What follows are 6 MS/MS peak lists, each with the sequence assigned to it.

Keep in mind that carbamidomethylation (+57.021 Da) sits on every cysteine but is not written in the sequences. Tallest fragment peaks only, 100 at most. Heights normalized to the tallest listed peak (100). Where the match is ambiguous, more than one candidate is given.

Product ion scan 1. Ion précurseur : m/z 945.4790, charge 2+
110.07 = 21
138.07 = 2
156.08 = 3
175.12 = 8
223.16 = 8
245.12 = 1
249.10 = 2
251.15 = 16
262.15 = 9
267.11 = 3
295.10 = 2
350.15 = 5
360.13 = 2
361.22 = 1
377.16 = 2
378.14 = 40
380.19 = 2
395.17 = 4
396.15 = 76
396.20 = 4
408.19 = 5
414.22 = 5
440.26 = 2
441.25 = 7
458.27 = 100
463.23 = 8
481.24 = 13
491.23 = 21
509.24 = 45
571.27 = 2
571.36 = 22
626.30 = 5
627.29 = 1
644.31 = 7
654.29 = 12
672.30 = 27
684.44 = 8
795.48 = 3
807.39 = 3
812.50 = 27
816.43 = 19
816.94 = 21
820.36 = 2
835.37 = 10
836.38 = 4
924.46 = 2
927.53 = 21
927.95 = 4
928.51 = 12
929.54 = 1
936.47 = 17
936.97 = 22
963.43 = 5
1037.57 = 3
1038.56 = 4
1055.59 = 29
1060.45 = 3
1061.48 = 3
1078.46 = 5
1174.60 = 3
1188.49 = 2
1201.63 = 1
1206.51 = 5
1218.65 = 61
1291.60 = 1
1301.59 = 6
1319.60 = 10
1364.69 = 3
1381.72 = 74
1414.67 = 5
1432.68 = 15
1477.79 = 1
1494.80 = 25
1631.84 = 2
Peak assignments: 110.07 immonium H, 175.12 y1, 223.16 internal HL-CO, 245.12 y2-NH3, 251.15 internal HL, 262.15 y2, 267.11 internal Q(+0.98)H, 361.22 y3, 378.14 b3-H2O, 380.19 internal Q(+0.98)HL, 396.15 b3, 414.22 internal HLY, 440.26 y4-H2O, 441.25 y4-NH3, 458.27 y4, 481.24 a4, 491.23 b4-H2O, 509.24 b4, 571.36 y5, 644.31 a5, 654.29 b5-H2O, 672.30 b5, 684.44 y6, 795.48 y7-NH3, 812.50 y7, 816.43 y13^2, 816.94 y13^2 13C, 835.37 b6, 927.53 y8, 936.47 parent-H2O^2, 936.97 parent-NH3^2, 963.43 b7, 1037.57 y9-H2O, 1038.56 y9-NH3, 1055.59 y9, 1060.45 b8-H2O, 1078.46 b8, 1188.49 b9-H2O, 1201.63 y10-NH3, 1206.51 b9, 1218.65 y10, 1291.60 a10, 1301.59 b10-H2O, 1319.60 b10, 1364.69 y11-NH3, 1381.72 y11, 1414.67 b11-H2O, 1432.68 b11, 1494.80 y12
Candidate: EQ(+0.98)HLYYQDQLLPVSR (99%)

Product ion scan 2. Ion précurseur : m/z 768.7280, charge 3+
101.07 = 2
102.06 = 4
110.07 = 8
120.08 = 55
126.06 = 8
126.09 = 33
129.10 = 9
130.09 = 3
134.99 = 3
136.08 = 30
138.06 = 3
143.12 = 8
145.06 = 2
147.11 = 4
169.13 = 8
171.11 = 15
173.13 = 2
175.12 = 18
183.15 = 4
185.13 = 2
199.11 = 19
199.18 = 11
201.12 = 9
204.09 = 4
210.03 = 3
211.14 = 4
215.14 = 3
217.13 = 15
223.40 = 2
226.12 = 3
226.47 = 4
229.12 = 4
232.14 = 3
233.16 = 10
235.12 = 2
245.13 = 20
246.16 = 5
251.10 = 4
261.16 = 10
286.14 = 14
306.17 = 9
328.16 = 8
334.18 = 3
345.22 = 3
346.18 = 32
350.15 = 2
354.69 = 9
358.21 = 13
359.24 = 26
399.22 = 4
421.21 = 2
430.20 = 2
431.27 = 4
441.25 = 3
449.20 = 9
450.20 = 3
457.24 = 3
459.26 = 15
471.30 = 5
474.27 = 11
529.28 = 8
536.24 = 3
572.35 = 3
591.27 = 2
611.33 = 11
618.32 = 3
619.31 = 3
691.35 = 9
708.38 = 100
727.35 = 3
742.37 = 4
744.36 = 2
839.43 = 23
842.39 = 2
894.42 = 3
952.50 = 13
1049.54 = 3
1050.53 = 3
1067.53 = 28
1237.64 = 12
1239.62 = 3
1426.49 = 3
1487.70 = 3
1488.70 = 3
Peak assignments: 110.07 immonium H, 120.08 immonium F, 126.09 immonium K(ac)-NH3, 136.08 immonium Y, 143.12 immonium K(ac), 145.06 internal SG, 171.11 a2, 173.13 internal LS-CO, 175.12 y1, 185.13 internal LA, 199.11 b2, 201.12 internal LS, 217.13 internal PF-CO, 229.12 internal DL, 233.16 internal FL-CO, 235.12 internal PH, 245.13 internal PF, 246.16 y2, 251.10 internal SY, 261.16 internal FL, 286.14 internal K(+42.01)D, 306.17 y5^2, 328.16 b3-H2O, 334.18 internal YK(+42.01), 346.18 b3, 350.15 internal PHD, 354.69 y6^2, 358.21 internal PFL, 359.24 y3, 399.22 internal K(+42.01)DL, 421.21 internal SYK(+42.01), 431.27 a4, 441.25 b4-H2O, 449.20 internal YK(+42.01)D, 457.24 y4-NH3, 459.26 b4, 471.30 internal PFLL, 474.27 y4, 536.24 internal SYK(+42.01)D, 572.35 b5, 611.33 y5, 691.35 y6-NH3, 708.38 y6, 744.36 y12^2, 839.43 y7, 952.50 y8, 1049.54 b10-H2O, 1067.53 b10, 1237.64 b11
Candidate: TPFLLSGTSYK(+42.01)DLMPHDLAR (99%)

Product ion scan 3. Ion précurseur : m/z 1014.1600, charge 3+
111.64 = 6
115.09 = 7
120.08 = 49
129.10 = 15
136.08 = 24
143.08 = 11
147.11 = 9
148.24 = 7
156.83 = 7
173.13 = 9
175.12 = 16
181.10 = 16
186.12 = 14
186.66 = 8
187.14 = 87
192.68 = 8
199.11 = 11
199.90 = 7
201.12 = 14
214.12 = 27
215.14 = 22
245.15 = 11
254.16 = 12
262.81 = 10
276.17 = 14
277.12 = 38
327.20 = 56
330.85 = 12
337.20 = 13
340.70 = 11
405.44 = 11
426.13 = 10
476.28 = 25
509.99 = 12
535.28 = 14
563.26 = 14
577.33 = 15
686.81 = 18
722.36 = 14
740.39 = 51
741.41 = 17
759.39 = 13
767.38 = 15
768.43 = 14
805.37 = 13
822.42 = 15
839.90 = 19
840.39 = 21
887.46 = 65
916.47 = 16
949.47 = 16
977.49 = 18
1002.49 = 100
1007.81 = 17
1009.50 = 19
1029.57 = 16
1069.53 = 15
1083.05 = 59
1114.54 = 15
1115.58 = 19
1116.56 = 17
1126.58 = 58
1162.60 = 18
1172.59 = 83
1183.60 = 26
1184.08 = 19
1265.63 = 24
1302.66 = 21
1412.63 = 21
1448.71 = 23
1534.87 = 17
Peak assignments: 120.08 immonium F, 136.08 immonium Y, 175.12 y1, 186.12 y3-H2O^2, 276.17 y2, 476.28 y4, 577.33 y5, 740.39 y6, 887.46 y7, 1002.49 y8, 1115.58 y9, 1172.59 y10, 1448.71 y26^2
Candidate: (+43.01)-TLSSSTQASIEIDSLYEGIDFYTSITR (90%)

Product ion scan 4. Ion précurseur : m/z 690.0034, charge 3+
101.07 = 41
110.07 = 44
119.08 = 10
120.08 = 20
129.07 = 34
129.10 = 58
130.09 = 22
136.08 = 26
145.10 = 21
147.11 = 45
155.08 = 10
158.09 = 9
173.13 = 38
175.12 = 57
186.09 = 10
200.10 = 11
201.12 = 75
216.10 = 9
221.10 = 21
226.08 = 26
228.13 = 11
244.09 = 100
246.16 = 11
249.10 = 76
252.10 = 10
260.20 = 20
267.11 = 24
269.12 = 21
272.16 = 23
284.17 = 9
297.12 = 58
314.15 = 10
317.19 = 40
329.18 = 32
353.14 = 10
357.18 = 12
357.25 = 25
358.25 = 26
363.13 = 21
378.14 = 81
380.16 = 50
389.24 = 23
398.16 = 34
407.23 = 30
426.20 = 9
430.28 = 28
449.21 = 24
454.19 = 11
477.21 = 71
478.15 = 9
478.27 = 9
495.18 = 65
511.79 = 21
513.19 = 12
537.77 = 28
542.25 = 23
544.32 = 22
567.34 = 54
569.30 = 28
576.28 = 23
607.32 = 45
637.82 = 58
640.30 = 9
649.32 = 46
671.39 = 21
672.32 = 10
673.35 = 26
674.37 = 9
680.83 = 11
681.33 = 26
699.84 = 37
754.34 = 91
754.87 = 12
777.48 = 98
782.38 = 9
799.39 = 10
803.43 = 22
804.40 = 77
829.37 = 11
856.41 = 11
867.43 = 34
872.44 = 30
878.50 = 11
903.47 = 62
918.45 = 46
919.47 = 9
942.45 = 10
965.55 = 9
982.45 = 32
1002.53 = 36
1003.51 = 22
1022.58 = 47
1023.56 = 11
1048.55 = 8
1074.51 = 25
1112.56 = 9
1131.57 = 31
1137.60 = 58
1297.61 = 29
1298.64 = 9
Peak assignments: 101.07 a2, 110.07 immonium H, 129.07 b2, 158.09 y1-NH3, 175.12 y1, 216.10 a3, 226.08 b3-H2O, 244.09 b3, 246.16 y2, 284.17 y5^2, 314.15 internal NAQ, 317.19 y3, 329.18 a4, 357.18 b4, 389.24 y7^2, 430.28 y4, 454.19 b5-NH3, 511.79 y10^2, 542.25 b6, 567.34 y5, 569.30 y11^2, 640.30 y12-H2O^2, 649.32 y12^2, 699.84 y13^2, 754.34 b8-NH3, 754.87 y14-H2O^2, 777.48 y7, 799.39 y15^2, 856.41 y16^2, 878.50 y8, 965.55 y9, 1022.58 y10, 1137.60 y11, 1297.61 y12
Candidate: GADLNAQTCN(+0.98)GSTPLHLAAR (99%)

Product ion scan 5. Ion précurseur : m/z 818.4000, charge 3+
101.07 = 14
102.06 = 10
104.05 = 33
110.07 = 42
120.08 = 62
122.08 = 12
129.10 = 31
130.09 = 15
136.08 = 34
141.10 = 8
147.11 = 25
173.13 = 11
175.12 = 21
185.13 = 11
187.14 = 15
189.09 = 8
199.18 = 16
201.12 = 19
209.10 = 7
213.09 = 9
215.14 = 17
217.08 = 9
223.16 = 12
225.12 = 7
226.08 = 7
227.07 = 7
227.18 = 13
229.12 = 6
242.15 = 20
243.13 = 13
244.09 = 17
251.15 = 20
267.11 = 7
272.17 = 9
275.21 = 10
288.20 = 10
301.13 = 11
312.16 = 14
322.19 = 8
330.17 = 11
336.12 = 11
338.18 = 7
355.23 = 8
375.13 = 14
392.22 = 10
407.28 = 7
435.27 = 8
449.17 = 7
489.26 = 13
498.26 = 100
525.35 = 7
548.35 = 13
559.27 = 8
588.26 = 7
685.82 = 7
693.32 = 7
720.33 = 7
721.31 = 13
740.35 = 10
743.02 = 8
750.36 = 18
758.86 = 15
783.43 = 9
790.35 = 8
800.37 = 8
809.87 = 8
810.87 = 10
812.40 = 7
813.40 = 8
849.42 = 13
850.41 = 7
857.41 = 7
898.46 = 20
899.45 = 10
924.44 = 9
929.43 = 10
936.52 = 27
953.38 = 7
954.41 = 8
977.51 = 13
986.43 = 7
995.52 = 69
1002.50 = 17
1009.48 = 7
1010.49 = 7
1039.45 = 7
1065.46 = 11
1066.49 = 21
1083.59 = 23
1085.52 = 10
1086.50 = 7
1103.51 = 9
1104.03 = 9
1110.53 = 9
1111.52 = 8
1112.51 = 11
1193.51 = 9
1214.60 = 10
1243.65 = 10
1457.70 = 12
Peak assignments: 101.07 immonium Q, 102.06 immonium E, 104.05 immonium M, 110.07 immonium H, 120.08 immonium F, 129.10 y1-H2O, 130.09 y1-NH3, 147.11 y1, 185.13 internal LA, 187.14 internal LT-CO, 199.18 a2, 209.10 internal AH, 213.09 internal DP, 215.14 internal LT, 223.16 internal HL-CO, 227.18 b2, 244.09 internal QD, 251.15 internal HL, 267.11 internal EH, 275.21 y2, 322.19 internal LAH, 375.13 internal MQD, 392.22 y6^2, 407.28 a4, 435.27 b4, 489.26 y8-H2O^2, 498.26 y8^2, 525.35 y4, 548.35 b5, 721.31 internal PDEEHL, 758.86 y12^2, 783.43 y6, 812.40 parent-NH3^3, 898.46 y7, 936.52 b9, 977.51 y8-H2O, 995.52 y8, 1009.48 y17^2, 1083.59 b10, 1110.53 y9, 1457.70 b13
Candidate: ILAHLTGTEFMQDPDEEHLKK as its M+1 isotope (85%); ILAHLTGTEFMQ(+0.98)DPDEEHLKK (5%)
The 1 Da shift has two readings: isotope or deamidation.

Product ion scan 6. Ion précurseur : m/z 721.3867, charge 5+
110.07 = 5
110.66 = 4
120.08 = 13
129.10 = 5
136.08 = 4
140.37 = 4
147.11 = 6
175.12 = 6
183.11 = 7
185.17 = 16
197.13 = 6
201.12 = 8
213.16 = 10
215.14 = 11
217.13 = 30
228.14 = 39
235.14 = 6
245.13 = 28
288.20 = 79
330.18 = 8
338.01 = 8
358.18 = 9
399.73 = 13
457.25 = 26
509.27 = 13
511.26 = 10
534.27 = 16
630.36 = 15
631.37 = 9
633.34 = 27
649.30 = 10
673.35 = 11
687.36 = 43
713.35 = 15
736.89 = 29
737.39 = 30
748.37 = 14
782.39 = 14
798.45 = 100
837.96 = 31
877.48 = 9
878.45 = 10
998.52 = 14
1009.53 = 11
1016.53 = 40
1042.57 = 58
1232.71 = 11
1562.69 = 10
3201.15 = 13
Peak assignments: 110.07 immonium H, 120.08 immonium F, 136.08 immonium Y, 175.12 y1, 185.17 internal VI-CO, 197.13 b2-H2O, 213.16 internal VI, 215.14 b2, 217.13 internal PF-CO, 228.14 internal IN, 245.13 internal PF, 288.20 y2, 330.18 b6^2, 358.18 internal PPY, 399.73 y7^2, 457.25 internal PPYV, 534.27 internal PAVHE, 630.36 y5, 633.34 internal PAVHEV, 687.36 b13^2, 736.89 b14^2, 737.39 b14^2 13C, 798.45 y7, 837.96 y15^2, 998.52 b10-H2O, 1016.53 b10, 1042.57 y9
Candidate: LTGHLHAQGTPPYVINLDPAVHEVPFPANIDIR as its M+1 isotope (85%)

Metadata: Origin (species): Homo sapiens. Proteins were subjected to digestion with trypsin. The technique used to fragment the peptides was HCD.